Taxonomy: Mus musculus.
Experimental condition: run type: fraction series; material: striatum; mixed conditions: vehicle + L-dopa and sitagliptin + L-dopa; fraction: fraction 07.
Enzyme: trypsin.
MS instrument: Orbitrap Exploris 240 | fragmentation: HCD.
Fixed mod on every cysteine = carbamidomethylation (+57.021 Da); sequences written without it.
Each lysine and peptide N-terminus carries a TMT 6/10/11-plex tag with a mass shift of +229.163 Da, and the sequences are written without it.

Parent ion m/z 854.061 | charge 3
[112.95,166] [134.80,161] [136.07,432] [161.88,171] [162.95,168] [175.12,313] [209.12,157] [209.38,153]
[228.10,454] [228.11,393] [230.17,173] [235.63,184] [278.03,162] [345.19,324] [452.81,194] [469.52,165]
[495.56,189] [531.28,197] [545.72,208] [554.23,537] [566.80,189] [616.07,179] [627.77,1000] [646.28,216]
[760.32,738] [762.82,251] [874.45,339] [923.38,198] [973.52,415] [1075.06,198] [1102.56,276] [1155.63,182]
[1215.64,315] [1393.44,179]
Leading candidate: NGDENYM[Oxidation]EFLEVLTEQLDR
Conf.: fairly high, 90%
PTMs: oxidation on M7
Theoretical neutral mass: 2559.2002 Da
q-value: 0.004
Source protein: Solute carrier family 12 member 5 (Slc12a5, Q91V14)
Protein positions: 1104-1122
Organism: Mus musculus
Measured neutral mass: 2559.161 Da
Order not fixed by the main ion series: N1-F9, L13-E15, Q16-D18
Peak annotations: 136.07 is Imm-Y; 175.12 is y1; 230.17 is whole tag; 531.28 is y4; 874.45 is y7; 973.52 is y8; 1102.56 is y9; 1215.64 is y10